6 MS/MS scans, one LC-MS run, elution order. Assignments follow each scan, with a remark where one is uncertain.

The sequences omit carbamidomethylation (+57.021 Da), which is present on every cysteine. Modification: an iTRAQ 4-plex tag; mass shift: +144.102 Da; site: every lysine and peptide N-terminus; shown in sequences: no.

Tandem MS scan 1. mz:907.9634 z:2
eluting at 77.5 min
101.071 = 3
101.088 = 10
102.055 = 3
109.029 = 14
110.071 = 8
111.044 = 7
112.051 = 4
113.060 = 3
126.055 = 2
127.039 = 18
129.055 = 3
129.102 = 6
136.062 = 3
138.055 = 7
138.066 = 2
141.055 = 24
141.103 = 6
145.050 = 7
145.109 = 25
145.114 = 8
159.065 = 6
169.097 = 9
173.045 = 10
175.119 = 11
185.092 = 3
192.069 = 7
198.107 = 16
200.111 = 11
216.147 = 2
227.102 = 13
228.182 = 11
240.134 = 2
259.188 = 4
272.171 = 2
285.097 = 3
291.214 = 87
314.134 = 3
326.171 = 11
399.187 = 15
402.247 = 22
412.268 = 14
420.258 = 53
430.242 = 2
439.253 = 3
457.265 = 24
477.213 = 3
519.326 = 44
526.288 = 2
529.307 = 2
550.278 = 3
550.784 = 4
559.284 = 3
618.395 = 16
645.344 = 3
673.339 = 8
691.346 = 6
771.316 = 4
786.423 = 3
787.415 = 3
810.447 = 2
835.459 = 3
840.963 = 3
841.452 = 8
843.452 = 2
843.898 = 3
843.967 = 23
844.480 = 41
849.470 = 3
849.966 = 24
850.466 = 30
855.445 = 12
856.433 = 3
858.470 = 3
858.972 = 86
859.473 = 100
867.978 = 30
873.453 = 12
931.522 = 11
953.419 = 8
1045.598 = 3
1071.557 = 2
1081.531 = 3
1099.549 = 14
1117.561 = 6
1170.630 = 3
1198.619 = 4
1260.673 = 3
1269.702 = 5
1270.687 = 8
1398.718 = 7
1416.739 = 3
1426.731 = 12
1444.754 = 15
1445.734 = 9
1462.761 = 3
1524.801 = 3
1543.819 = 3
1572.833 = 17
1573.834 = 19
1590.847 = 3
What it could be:
- RSS[Phospho]SELSPEVVEK (weak, 55%)
- RS[Phospho]SSELSPEVVEK (very weak, 35%)
- RSSS[Phospho]ELSPEVVEK (very weak, 5%)
Positional isomers that this scan does not fully resolve.
Matched peaks (first sequence):
- 102.055: imm E
- 145.109: intact tag
- 291.214: y1
- 314.134: internal SPE
- 326.171: internal PEV
- 402.247: y2-H2O
- 420.258: y2
- 457.265: b3-H3PO4
- 477.213: b7-H2O²⁺
- 519.326: y3
- 550.278: b9-H3PO4²⁺
- 550.784: b9-H3PO4²⁺ 13C
- 618.395: y4
- 673.339: b5-H3PO4
- 771.316: b5
- 786.423: b6-H3PO4
- 858.972: precursor-H3PO4²⁺
- 859.473: precursor-H3PO4²⁺ 13C
- 873.453: b7-H3PO4
- 931.522: y7
- 953.419: b7-H2O
- 1099.549: b9-H3PO4
- 1198.619: b10-H3PO4
- 1260.673: y10
- 1416.739: y12-H3PO4
- 1426.731: b12-H3PO4

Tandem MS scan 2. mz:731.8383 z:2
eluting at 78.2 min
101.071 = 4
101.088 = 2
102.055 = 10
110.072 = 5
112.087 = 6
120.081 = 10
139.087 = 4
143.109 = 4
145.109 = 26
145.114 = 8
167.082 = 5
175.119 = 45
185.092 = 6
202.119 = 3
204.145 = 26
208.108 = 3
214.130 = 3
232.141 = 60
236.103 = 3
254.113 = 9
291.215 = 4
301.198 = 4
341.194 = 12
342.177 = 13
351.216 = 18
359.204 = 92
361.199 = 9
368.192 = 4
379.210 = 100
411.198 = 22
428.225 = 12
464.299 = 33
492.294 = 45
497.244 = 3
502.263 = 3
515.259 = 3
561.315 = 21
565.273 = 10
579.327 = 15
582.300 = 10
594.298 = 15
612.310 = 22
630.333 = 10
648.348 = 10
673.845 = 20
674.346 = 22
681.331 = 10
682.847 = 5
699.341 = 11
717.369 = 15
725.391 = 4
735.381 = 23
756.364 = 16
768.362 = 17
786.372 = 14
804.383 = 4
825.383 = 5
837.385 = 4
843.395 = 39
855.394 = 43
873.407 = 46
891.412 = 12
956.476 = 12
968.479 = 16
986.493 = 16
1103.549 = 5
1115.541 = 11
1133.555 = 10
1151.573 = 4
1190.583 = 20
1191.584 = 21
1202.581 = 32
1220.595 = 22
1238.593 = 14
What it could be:
- SFISSSPSS[Phospho]PSR (strong, 85%)
- SFISSS[Phospho]PSSPSR (very weak, 10%)
Positional isomers that this scan does not fully resolve.
Matched peaks (first sequence):
- 112.087: imm R-NH3
- 120.081: imm F
- 145.109: intact tag
- 167.082: internal SP-H2O
- 175.119: y1
- 185.092: internal SP
- 204.145: a1
- 232.141: b1
- 341.194: y3-H2O
- 342.177: y3-NH3
- 351.216: a2
- 359.204: y3
- 361.199: b2-H2O
- 379.210: b2
- 428.225: y4-H3PO4
- 464.299: a3
- 492.294: b3
- 515.259: y5-H3PO4
- 561.315: b4-H2O
- 579.327: b4
- 612.310: y6-H3PO4
- 648.348: b5-H2O
- 682.847: precursor-H3PO4²⁺
- 699.341: y7-H3PO4
- 735.381: b6-H2O
- 786.372: y8-H3PO4
- 873.407: y9-H3PO4
- 986.493: y10-H3PO4
- 1103.549: b10-H3PO4
- 1133.555: y11-H3PO4
- 1190.583: b11-H3PO4
- 1191.584: b11-H3PO4 13C

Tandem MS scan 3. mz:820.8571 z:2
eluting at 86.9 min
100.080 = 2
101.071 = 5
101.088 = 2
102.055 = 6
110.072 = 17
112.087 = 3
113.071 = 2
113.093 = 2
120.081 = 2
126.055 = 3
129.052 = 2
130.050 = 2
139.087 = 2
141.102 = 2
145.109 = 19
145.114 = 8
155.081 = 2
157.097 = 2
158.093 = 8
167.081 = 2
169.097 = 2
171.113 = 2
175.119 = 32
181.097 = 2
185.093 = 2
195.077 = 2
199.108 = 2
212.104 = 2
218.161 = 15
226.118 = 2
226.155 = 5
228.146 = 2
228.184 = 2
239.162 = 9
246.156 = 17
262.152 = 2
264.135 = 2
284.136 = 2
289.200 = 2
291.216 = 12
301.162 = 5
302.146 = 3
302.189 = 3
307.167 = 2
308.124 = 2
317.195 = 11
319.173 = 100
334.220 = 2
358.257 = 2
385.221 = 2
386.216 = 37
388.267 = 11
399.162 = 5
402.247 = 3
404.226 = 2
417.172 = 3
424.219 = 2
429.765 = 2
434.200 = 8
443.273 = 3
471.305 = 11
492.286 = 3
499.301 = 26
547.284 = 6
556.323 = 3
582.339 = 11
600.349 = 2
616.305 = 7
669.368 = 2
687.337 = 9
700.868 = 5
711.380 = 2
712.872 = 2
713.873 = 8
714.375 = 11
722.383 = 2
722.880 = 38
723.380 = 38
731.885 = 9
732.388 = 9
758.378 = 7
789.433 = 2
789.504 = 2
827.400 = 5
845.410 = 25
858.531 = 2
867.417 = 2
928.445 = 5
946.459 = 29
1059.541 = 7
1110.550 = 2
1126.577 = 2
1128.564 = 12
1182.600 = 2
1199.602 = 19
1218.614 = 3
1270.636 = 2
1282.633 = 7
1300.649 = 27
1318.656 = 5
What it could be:
- TAS[Phospho]LTSAAS[Phospho]IDGSR (very strong, 99%)
Matched peaks:
- 112.087: imm R-NH3
- 145.109: intact tag
- 158.093: y1-NH3
- 175.119: y1
- 218.161: a1
- 246.156: b1
- 262.152: y2
- 289.200: a2
- 301.162: y3-H2O
- 302.146: y3-NH3
- 317.195: b2
- 319.173: y3
- 386.216: b3-H3PO4
- 417.172: y4-NH3
- 434.200: y4
- 499.301: b4-H3PO4
- 547.284: y5
- 600.349: b5-H3PO4
- 616.305: y6-H3PO4
- 687.337: y7-H3PO4
- 758.378: y8-H3PO4
- 845.410: y9-H3PO4
- 946.459: y10-H3PO4
- 1059.541: y11-H3PO4

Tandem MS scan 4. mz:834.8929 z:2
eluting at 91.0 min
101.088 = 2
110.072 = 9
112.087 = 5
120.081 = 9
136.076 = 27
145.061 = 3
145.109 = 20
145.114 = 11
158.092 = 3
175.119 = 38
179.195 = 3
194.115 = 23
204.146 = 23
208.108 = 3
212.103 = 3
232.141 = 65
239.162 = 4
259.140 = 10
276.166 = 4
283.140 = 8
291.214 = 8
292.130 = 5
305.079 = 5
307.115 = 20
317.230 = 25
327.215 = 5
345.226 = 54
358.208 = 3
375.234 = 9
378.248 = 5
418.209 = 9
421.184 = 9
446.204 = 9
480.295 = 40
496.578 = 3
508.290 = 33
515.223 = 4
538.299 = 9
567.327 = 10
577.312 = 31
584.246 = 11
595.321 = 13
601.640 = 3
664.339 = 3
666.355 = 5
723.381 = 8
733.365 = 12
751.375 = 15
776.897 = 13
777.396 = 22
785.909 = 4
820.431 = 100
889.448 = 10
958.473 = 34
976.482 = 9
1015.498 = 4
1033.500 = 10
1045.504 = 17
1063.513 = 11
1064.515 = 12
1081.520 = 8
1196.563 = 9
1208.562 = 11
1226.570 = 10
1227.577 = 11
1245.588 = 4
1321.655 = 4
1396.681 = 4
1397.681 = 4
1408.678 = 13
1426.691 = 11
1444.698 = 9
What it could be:
- SLYSSS[Phospho]PGGAYVTR (strong, 95%)
- SLYSS[Phospho]SPGGAYVTR (very weak, 5%)
Positional isomers that this scan does not fully resolve.
Matched peaks (first sequence):
- 112.087: imm R-NH3
- 136.076: imm Y
- 145.109: intact tag
- 158.092: y1-NH3
- 175.119: y1
- 204.146: a1
- 212.103: internal PGG
- 232.141: b1
- 259.140: y2-NH3
- 276.166: y2
- 283.140: internal PGGA
- 292.130: internal GAY
- 317.230: a2
- 327.215: b2-H2O
- 345.226: b2
- 358.208: y3-NH3
- 375.234: y3
- 446.204: internal PGGAY
- 480.295: a3
- 508.290: b3
- 538.299: y4
- 567.327: a4
- 577.312: b4-H2O
- 595.321: b4
- 664.339: b5-H2O
- 666.355: y6
- 723.381: y7
- 751.375: b6-H3PO4
- 785.909: precursor-H3PO4²⁺
- 820.431: y8
- 889.448: y9-H3PO4
- 976.482: y10-H3PO4
- 1033.500: b10-H3PO4
- 1063.513: y11-H3PO4
- 1064.515: y11-H3PO4 13C
- 1196.563: b11-H3PO4
- 1226.570: y12-H3PO4
- 1227.577: y12-H3PO4 13C
- 1396.681: b13-H3PO4
- 1397.681: b13-H3PO4 13C

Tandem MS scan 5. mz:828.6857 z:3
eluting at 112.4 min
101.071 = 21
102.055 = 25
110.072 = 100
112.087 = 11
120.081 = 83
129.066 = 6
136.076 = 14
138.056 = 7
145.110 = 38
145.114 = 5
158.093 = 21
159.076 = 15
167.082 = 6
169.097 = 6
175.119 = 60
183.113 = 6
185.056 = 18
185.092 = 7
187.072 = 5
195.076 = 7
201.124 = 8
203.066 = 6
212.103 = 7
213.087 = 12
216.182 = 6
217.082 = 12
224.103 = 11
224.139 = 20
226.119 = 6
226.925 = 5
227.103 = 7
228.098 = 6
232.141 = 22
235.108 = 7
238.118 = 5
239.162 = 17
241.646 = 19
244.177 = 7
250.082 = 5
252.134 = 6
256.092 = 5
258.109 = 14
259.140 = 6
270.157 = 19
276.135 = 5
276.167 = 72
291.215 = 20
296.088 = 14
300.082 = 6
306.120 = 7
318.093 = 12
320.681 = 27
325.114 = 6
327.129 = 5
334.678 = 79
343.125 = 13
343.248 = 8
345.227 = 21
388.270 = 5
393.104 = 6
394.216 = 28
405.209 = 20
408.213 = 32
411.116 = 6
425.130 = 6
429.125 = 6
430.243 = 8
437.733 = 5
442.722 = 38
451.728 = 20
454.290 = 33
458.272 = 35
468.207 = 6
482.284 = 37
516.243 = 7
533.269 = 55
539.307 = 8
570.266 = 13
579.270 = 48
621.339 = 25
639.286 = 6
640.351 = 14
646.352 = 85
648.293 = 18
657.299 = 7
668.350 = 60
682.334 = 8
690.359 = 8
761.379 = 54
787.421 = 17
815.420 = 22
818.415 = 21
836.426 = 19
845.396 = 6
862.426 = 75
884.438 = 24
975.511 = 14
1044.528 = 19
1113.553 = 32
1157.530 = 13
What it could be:
- SLHGEFSAS[Phospho]DSS[Phospho]LTDIQETR (weak, 45%)
- SLHGEFS[Phospho]ASDSS[Phospho]LTDIQETR (very weak, 30%)
- SLHGEFSAS[Phospho]DS[Phospho]SLTDIQETR (very weak, 10%)
- SLHGEFS[Phospho]ASDS[Phospho]SLTDIQETR (very weak, 5%)
Positional isomers that this scan does not fully resolve.
Matched peaks (first sequence):
- 101.071: imm Q
- 102.055: imm E
- 110.072: imm H
- 112.087: imm R-NH3
- 120.081: imm F
- 145.110: intact tag
- 158.093: y1-NH3
- 159.076: internal SA
- 175.119: y1
- 185.056: internal DS-H2O
- 187.072: internal GE
- 203.066: internal DS
- 217.082: internal TD
- 232.141: b1
- 235.108: internal FS
- 241.646: b3²⁺
- 258.109: internal QE
- 259.140: y2-NH3
- 270.157: b4²⁺
- 276.167: y2
- 334.678: b5²⁺
- 345.227: b2
- 405.209: y3
- 408.213: b6²⁺
- 442.722: b7-H2O²⁺
- 451.728: b7²⁺
- 454.290: a3
- 482.284: b3
- 516.243: y4-NH3
- 533.269: y4
- 539.307: b4
- 579.270: b10-H3PO4²⁺
- 640.351: a5
- 646.352: y5
- 668.350: b5
- 761.379: y6
- 787.421: a6
- 815.420: b6
- 845.396: y7-NH3
- 862.426: y7
- 884.438: b7-H2O
- 975.511: y8
- 1044.528: y9-H3PO4
- 1157.530: b10-H3PO4

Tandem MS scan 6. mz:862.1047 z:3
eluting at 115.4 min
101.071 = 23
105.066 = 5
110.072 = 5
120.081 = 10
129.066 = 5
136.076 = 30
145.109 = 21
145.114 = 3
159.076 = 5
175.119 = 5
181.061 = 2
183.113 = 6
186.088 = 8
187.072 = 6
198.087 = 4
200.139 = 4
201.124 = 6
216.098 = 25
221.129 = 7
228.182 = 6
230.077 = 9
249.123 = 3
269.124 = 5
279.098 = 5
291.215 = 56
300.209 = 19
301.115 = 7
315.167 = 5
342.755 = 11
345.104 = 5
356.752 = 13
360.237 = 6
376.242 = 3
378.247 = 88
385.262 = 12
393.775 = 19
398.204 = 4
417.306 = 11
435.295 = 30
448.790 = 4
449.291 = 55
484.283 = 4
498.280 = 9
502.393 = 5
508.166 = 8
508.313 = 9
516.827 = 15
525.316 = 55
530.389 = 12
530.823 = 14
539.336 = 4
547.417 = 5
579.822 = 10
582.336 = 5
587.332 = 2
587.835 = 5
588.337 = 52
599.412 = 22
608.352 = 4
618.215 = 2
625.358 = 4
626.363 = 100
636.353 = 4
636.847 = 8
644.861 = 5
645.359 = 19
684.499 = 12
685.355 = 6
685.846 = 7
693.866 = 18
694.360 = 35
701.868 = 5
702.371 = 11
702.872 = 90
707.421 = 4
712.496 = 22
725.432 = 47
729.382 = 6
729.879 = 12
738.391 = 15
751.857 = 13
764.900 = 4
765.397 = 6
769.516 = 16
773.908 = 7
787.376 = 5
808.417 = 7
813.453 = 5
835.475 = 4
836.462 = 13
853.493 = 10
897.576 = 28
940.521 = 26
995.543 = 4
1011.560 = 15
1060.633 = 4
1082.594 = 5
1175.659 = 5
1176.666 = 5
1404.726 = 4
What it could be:
- KLS[Phospho]IGQYDNDAASQVTFSK (very strong, 99%)
Matched peaks:
- 101.071: imm Q
- 120.081: imm F
- 136.076: imm Y
- 145.109: intact tag
- 159.076: internal AS
- 183.113: internal VT-H2O
- 186.088: internal GQ
- 187.072: internal DA
- 198.087: internal SQ-H2O
- 201.124: internal VT
- 216.098: internal SQ
- 221.129: internal TF-CO
- 230.077: internal DN
- 249.123: internal TF
- 279.098: internal YD
- 291.215: y1
- 300.209: b3-H3PO4²⁺
- 301.115: internal NDA
- 315.167: internal SQV
- 345.104: internal DND
- 356.752: b4-H3PO4²⁺
- 360.237: y2-H2O
- 378.247: y2
- 385.262: b5-H3PO4²⁺
- 417.306: b1
- 449.291: b6-H3PO4²⁺
- 498.280: b6²⁺
- 502.393: a2
- 508.166: internal YDND
- 525.316: y3
- 530.389: b2
- 530.823: b7-H3PO4²⁺
- 588.337: b8-H3PO4²⁺
- 599.412: b3-H3PO4
- 608.352: y4-H2O
- 626.363: y4
- 645.359: b9-H3PO4²⁺
- 702.872: b10-H3PO4²⁺
- 707.421: y5-H2O
- 712.496: b4-H3PO4
- 725.432: y5
- 738.391: b11-H3PO4²⁺
- 751.857: b10²⁺
- 769.516: b5-H3PO4
- 773.908: b12-H3PO4²⁺
- 787.376: b11²⁺
- 835.475: y6-H2O
- 836.462: y6-NH3
- 853.493: y6
- 897.576: b6-H3PO4
- 940.521: y7
- 995.543: b6
- 1011.560: y8
- 1060.633: b7-H3PO4
- 1082.594: y9
- 1175.659: b8-H3PO4
- 1176.666: b8-H3PO4 13C
- 1404.726: b10-H3PO4

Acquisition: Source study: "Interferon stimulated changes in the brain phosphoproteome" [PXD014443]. Sample source (organism): Mus musculus. Conditions of this sample: material: primary astrocytes; extract: singly phosphorylated peptides; fraction: 2. Digestion was done with trypsin. Data acquired on Q Exactive.